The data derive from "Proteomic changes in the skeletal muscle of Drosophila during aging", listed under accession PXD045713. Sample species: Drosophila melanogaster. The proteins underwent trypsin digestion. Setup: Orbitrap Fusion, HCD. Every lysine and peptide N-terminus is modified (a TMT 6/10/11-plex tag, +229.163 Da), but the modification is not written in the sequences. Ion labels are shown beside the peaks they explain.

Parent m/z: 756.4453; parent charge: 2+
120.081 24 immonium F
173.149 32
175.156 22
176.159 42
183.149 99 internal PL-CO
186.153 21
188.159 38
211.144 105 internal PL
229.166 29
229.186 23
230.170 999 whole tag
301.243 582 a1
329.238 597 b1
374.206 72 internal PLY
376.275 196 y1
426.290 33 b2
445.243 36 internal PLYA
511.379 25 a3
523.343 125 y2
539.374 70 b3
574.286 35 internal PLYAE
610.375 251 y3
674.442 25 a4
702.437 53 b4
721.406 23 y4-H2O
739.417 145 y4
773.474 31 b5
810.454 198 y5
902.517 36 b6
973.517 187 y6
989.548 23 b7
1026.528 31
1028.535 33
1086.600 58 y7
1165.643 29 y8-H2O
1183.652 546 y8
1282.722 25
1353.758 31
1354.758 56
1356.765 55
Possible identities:
1) VPLYAESFK (confidence 99%)
Matched intensity: 91%
Bonds covered: 8 of 8
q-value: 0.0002
Protein: Beta-ureidopropionase (pyd3, Q6NP10)
Protein positions: 385-393
Organism: Drosophila melanogaster
Stretches of unproven order: none